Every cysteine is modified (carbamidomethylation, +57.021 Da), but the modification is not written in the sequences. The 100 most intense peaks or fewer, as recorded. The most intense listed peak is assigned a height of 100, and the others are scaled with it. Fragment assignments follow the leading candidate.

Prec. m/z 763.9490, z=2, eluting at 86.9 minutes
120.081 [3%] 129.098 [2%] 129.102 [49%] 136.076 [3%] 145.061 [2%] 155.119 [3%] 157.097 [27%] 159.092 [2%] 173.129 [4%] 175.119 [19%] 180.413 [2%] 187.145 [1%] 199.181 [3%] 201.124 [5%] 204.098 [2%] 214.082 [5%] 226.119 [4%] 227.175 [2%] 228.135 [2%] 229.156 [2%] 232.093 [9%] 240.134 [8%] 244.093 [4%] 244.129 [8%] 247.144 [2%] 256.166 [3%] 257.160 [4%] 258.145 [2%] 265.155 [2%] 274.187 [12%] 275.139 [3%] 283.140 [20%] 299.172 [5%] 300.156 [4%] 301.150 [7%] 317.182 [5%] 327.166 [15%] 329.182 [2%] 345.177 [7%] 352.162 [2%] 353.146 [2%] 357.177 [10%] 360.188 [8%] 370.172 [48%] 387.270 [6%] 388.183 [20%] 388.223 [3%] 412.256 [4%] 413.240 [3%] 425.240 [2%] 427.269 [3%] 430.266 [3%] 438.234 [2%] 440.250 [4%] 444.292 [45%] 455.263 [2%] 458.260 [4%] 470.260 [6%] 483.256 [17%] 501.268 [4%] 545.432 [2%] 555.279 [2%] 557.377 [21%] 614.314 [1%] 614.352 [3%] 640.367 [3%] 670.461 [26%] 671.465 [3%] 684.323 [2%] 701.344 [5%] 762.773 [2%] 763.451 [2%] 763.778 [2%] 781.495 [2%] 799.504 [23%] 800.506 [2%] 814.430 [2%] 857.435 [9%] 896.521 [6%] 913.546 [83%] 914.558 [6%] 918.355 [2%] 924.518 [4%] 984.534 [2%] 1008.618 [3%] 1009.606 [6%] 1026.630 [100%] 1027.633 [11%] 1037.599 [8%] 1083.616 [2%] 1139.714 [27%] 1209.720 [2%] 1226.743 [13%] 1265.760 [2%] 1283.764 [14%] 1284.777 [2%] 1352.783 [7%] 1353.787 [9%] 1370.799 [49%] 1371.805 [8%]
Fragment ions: 175.119 = y1 +R; 274.187 = y2 +V; 387.270 = y3 +L; 444.292 = y4 +G; 557.377 = y5 +I; 670.461 = y6 +L; 799.504 = y7 +E; 913.546 = y8 +N; 1026.630 = y9 +L; 1139.714 = y10 +I; 1226.743 = y11 +S; 1283.764 = y12 +G; 1370.799 = y13 +S; 157.097 = b1 +(+43.01)-I; 244.129 = b2 +S; 301.150 = b3 +G; 388.183 = b4 +S; 501.268 = b5 +I; 614.352 = b6 +L; 857.435 = b8 +NE; 1352.783 = b13; 257.160 = y2-NH3; 427.269 = y4-NH3; 781.495 = y7-H2O; 896.521 = y8-NH3; 1008.618 = y9-H2O; 1009.606 = y9-NH3; 1209.720 = y11-NH3; 1265.760 = y12-H2O; 226.119 = b2-H2O; 283.140 = b3-H2O; 370.172 = b4-H2O; 483.256 = b5-H2O; 129.102 = a1; 360.188 = a4; 145.061 = SG internal; 173.129 = SI-CO internal; 199.181 = IL-CO internal; 201.124 = SI internal; 214.082 = SGS-H2O internal; 227.175 = IL internal; 228.135 = LN internal; 232.093 = SGS internal; 240.134 = GSI-H2O internal; 244.093 = NE internal; 258.145 = GSI internal; 345.177 = SGSI internal; 357.177 = LNE internal; 413.240 = ELIG internal; 470.260 = ILNE internal; 671.465 = y6 isotope; 800.506 = y7 isotope; 914.558 = y8 isotope; 1027.633 = y9 isotope; 1284.777 = y12 isotope; 1353.787 = b13 isotope; 1371.805 = y13 isotope
Possible identities:
1. (+43.01)-ISGSILNELIGLVR (confidence 99%)
Modifications: carbamylation on the N-terminus
Formula: C67H119N19O21
Error: +0.4 ppm
Intensity explained: 86%
Source protein: Cullin-associated NEDD8-dissociated protein 1 (CAND1, Q86VP6)
Protein positions: 730-743
Order not shown by the fragments: none

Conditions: This sample is of Homo sapiens origin. For digestion, trypsin was used. How were the ions fragmented? By HCD.